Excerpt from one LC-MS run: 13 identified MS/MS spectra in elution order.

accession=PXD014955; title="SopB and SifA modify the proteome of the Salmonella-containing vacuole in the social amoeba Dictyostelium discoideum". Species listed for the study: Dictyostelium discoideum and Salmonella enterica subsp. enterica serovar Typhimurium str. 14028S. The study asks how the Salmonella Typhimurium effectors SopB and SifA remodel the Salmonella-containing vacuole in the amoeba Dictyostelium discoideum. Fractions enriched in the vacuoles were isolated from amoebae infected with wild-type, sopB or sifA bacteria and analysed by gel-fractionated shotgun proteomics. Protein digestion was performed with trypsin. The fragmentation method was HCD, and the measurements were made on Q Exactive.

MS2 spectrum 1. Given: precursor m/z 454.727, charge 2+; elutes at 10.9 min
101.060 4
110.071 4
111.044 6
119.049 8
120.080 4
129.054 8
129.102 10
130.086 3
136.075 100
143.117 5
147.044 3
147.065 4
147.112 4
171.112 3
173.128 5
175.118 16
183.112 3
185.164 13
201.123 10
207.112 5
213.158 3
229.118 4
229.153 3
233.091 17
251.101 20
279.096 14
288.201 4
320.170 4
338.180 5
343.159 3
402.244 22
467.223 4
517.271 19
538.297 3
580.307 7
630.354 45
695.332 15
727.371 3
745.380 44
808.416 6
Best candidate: YDLDNIR (prob. 0.99)
Peaks accounted for: 136.075 -> imm Y, 175.118 -> y1, 201.123 -> DL-CO internal, 229.118 -> DL internal, 251.101 -> a2, 279.096 -> b2, 288.201 -> y2, 343.159 -> LDN internal, 402.244 -> y3, 517.271 -> y4, 630.354 -> y5, 727.371 -> y6-H2O, 745.380 -> y6

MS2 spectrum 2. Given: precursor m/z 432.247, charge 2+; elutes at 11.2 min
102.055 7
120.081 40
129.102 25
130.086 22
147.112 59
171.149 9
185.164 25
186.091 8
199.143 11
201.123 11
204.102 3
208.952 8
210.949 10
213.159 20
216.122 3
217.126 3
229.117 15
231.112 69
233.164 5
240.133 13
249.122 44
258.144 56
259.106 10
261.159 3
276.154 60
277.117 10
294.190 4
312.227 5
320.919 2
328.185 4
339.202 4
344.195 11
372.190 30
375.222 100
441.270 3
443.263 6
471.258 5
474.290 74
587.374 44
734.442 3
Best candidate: EFLVVEK (prob. 0.99)
Protein match: Myosin-2 heavy chain (mhcA, P08799)
Peaks accounted for: 102.055 -> a1, 120.081 -> imm F, 129.102 -> y1-H2O, 130.086 -> y1-NH3, 147.112 -> y1, 171.149 -> VV-CO internal, 185.164 -> LV-CO internal, 199.143 -> VV internal, 201.123 -> VE-CO internal, 213.159 -> LV internal, 229.117 -> VE internal, 233.164 -> FL-CO internal, 249.122 -> a2, 258.144 -> y2-H2O, 259.106 -> b2-H2O, 261.159 -> FL internal, 276.154 -> y2, 277.117 -> b2, 294.190 -> y5++, 312.227 -> LVV internal, 328.185 -> VVE internal, 372.190 -> b3-H2O, 375.222 -> y3, 441.270 -> LVVE internal, 471.258 -> b4-H2O, 474.290 -> y4, 587.374 -> y5, 734.442 -> y6

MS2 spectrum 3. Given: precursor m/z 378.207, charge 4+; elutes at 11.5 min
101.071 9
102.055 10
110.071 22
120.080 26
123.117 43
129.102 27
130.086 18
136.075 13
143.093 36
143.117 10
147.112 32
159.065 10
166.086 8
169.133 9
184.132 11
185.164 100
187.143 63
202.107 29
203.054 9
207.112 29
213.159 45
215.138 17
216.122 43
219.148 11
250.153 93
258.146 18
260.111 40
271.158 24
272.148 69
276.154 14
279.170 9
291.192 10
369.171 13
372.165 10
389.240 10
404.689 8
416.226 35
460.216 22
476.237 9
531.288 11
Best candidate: TLSFHIHDAVIEK (prob. 0.99)
Protein match: Reticulon-like protein (rtnlc, Q54CA6)
Peaks accounted for: 102.055 -> imm E, 110.071 -> imm H, 120.080 -> imm F, 129.102 -> y1-H2O, 130.086 -> y1-NH3, 147.112 -> y1, 187.143 -> a2, 215.138 -> b2, 258.146 -> y2-H2O, 276.154 -> y2, 372.165 -> SFH internal, 389.240 -> y3, 476.237 -> b8++, 531.288 -> y9++

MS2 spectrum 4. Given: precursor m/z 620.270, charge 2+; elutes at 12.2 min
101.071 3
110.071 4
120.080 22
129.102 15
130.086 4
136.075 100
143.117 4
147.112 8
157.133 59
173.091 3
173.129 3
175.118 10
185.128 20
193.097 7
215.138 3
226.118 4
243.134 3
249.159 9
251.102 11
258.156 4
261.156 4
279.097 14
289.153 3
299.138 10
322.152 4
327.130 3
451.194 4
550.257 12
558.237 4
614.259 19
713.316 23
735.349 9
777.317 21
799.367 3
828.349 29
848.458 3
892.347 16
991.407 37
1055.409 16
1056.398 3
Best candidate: ALYDYYEM(ox)R (prob. 0.99)
Protein match: Alpha amylase domain-containing protein (gtr2, Q75JH8)
Peaks accounted for: 136.075 -> imm Y, 157.133 -> a2, 175.118 -> y1, 185.128 -> b2, 251.102 -> YD-CO internal, 258.156 -> y2-CH4SO, 279.097 -> YD internal, 299.138 -> YY-CO internal, 322.152 -> y2, 327.130 -> YY internal, 451.194 -> y3, 550.257 -> y4-CH4SO, 614.259 -> y4, 777.317 -> y5, 828.349 -> y6-CH4SO, 892.347 -> y6, 991.407 -> y7-CH4SO, 1055.409 -> y7

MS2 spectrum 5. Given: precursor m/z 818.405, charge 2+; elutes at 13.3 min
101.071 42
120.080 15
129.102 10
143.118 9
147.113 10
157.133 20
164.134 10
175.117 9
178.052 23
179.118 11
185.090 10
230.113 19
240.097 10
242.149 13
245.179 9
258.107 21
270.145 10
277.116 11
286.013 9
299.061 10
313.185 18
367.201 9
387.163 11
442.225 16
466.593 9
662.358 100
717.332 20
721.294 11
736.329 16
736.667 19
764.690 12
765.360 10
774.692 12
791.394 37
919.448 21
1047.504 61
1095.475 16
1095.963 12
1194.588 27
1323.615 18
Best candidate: AIQEFQQEPYNLR (prob. 0.90)
Protein match: Ras guanine nucleotide exchange factor P (gefP, Q54TK8)
Peaks accounted for: 101.071 -> imm Q, 120.080 -> imm F, 157.133 -> a2, 175.117 -> y1, 230.113 -> QE-CO internal, 240.097 -> QE-H2O internal, 242.149 -> IQ internal, 258.107 -> QE internal, 277.116 -> EF internal, 313.185 -> b3, 442.225 -> b4, 662.358 -> y5, 717.332 -> y11-H2O++, 791.394 -> y6, 919.448 -> y7, 1047.504 -> y8, 1194.588 -> y9, 1323.615 -> y10

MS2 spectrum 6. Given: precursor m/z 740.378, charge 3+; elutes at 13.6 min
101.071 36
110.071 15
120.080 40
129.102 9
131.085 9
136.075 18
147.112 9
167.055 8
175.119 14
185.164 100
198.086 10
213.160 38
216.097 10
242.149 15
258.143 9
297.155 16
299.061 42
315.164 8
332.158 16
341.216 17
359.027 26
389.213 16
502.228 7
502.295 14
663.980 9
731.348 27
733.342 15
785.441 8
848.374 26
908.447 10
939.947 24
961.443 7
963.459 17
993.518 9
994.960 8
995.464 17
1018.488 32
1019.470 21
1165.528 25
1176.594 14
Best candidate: VLQSYVESHGGNVSM(ox)ILNQK (prob. 0.90)
Protein match: Poly [ADP-ribose] polymerase (DDB_G0286613, Q54LJ4)
Peaks accounted for: 101.071 -> imm Q, 110.071 -> imm H, 129.102 -> y1-H2O, 136.075 -> imm Y, 147.112 -> y1, 185.164 -> a2, 213.160 -> b2, 258.143 -> y2-NH3, 341.216 -> b3, 389.213 -> y3, 502.295 -> y4, 785.441 -> y7-CH4SO, 939.947 -> y17++, 994.960 -> y18-H2O++, 995.464 -> y18-NH3++, 1176.594 -> y11

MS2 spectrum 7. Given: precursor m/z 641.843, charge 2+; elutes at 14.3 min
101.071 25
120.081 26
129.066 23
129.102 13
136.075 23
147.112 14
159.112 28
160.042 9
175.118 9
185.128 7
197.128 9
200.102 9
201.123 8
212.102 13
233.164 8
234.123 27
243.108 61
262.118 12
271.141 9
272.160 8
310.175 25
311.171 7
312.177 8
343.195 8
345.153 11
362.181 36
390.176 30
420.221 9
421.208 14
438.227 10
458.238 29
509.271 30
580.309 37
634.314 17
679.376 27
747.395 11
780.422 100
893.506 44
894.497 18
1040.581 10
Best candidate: GANFITVAAQYK (prob. 0.99)
Protein match: Myosin-2 heavy chain (mhcA, P08799)
Peaks accounted for: 101.071 -> a2, 120.081 -> imm F, 129.066 -> b2, 129.102 -> y1-H2O, 136.075 -> imm Y, 147.112 -> y1, 200.102 -> AQ internal, 201.123 -> TV internal, 234.123 -> NF-CO internal, 243.108 -> b3, 262.118 -> NF internal, 271.141 -> AAQ internal, 272.160 -> TVA internal, 310.175 -> y2, 343.195 -> TVAA internal, 362.181 -> a4, 390.176 -> b4, 420.221 -> y3-H2O, 421.208 -> y3-NH3, 509.271 -> y4, 580.309 -> y5, 679.376 -> y6, 780.422 -> y7, 893.506 -> y8, 1040.581 -> y9

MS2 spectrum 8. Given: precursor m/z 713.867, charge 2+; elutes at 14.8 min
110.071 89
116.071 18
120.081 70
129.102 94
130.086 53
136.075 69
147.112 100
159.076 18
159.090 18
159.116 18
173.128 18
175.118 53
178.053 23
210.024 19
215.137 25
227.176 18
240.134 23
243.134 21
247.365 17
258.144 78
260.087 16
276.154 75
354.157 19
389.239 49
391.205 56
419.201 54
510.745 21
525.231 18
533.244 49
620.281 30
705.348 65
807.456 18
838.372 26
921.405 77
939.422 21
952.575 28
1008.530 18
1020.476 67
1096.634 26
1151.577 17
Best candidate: (pyro)-QGIHNSFATVLEK (prob. 0.99)
Protein match: Integrator complex subunit 3 homolog (ints3, Q55EZ4)
Peaks accounted for: 110.071 -> imm H, 120.081 -> imm F, 129.102 -> y1-H2O, 130.086 -> y1-NH3, 147.112 -> y1, 215.137 -> LE-CO internal, 243.134 -> LE internal, 258.144 -> y2-H2O, 276.154 -> y2, 389.239 -> y3, 391.205 -> a4, 419.201 -> b4, 510.745 -> b10-H2O++, 533.244 -> b5, 620.281 -> b6, 705.348 -> precursor-NH3++, 807.456 -> y7, 838.372 -> b8, 921.405 -> b9-H2O, 939.422 -> b9, 1008.530 -> y9, 1020.476 -> b10-H2O, 1151.577 -> b11

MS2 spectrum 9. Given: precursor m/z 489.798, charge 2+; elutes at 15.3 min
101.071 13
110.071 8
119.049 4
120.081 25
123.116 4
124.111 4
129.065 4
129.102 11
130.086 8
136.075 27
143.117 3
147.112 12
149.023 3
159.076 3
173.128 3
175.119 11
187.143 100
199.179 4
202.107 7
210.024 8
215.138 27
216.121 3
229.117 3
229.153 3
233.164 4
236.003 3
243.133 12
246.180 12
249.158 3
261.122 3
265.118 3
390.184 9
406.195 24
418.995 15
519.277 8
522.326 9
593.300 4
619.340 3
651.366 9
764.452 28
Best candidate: TLIEYIVK (prob. 0.99)
Protein match: Large ribosomal subunit protein eL19 (rpl19, P14329)
Peaks accounted for: 129.102 -> y1-H2O, 130.086 -> y1-NH3, 136.075 -> imm Y, 147.112 -> y1, 187.143 -> a2, 215.138 -> b2, 229.153 -> y2-NH3, 243.133 -> IE internal, 246.180 -> y2, 406.195 -> IEY internal, 519.277 -> LIEY internal, 522.326 -> y4, 651.366 -> y5, 764.452 -> y6

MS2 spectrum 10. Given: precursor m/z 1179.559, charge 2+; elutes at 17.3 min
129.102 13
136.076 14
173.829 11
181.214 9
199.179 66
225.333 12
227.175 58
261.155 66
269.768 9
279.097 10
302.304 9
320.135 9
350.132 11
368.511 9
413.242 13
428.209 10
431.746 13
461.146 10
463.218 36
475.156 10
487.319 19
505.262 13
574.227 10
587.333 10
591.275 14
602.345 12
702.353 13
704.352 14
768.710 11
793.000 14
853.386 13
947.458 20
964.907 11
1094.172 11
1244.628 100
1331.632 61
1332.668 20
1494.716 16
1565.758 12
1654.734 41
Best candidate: IIYDAGAC(cam)YSPSISEEDLINK (prob. 0.90)
Protein match: Large ribosomal subunit protein uL10 (rplp0, P22685)
Peaks accounted for: 129.102 -> y1-H2O, 136.076 -> imm Y, 199.179 -> a2, 227.175 -> b2, 261.155 -> y2, 279.097 -> YD internal, 350.132 -> YDA internal, 461.146 -> SEED internal, 487.319 -> y4, 505.262 -> b4, 602.345 -> y5, 704.352 -> b7, 947.458 -> y8, 1244.628 -> y11, 1331.632 -> y12, 1494.716 -> y13, 1654.734 -> y14

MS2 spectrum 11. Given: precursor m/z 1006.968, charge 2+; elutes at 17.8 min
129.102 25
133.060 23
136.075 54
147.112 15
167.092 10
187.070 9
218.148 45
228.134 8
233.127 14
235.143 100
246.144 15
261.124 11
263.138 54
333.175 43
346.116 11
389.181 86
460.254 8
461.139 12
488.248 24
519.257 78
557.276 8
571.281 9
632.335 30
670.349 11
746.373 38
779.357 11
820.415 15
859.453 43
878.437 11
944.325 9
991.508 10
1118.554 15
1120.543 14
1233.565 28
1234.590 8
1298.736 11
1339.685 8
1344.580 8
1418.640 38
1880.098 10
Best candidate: YVATC(cam)GQDC(cam)VLNIWDAK (prob. 0.99)
Protein match: WD40 repeat-containing protein (DDB_G0293070, Q54CB5)
Peaks accounted for: 129.102 -> y1-H2O, 136.075 -> imm Y, 147.112 -> y1, 187.070 -> DA internal, 218.148 -> y2, 228.134 -> LN internal, 235.143 -> a2, 263.138 -> b2, 333.175 -> y3, 346.116 -> C(cam)GQ internal, 461.139 -> C(cam)GQD internal, 519.257 -> y4, 632.335 -> y5, 746.373 -> y6, 859.453 -> y7, 1118.554 -> y9, 1233.565 -> y10, 1418.640 -> y12

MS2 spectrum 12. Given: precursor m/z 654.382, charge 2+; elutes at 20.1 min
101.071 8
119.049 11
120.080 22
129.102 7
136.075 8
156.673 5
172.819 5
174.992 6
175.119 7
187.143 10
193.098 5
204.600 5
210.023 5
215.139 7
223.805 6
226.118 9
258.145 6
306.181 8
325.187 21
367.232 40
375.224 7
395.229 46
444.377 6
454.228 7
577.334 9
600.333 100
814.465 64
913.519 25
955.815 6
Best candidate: (pyro)-QGLLVTIPQVEK (prob. 0.90)
Protein match: Uncharacterized protein (DDB_G0267496, Q55GV6)
Peaks accounted for: 101.071 -> imm Q, 129.102 -> y1-H2O, 187.143 -> TI-CO internal, 215.139 -> TI internal, 226.118 -> PQ internal, 258.145 -> y2-H2O, 325.187 -> PQV internal, 367.232 -> a4, 375.224 -> y3, 395.229 -> b4, 454.228 -> PQVE internal, 577.334 -> b6-H2O, 600.333 -> y5, 814.465 -> y7, 913.519 -> y8

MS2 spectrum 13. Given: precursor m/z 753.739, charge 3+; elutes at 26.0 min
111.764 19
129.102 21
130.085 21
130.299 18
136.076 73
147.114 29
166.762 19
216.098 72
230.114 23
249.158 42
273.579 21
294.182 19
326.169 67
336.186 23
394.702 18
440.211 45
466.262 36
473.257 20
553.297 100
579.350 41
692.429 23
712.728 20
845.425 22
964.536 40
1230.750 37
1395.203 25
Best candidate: (pyro)-QITNITQSALNQSNALLTAFK (prob. 0.90)
Protein match: Talin-A (talA, P0CE95)
Peaks accounted for: 129.102 -> y1-H2O, 130.085 -> y1-NH3, 147.114 -> y1, 216.098 -> TN internal, 230.114 -> TQ internal, 294.182 -> y2, 326.169 -> b3, 440.211 -> b4, 466.262 -> y4, 553.297 -> b5, 579.350 -> y5, 692.429 -> y6, 845.425 -> y16-NH3++, 964.536 -> y9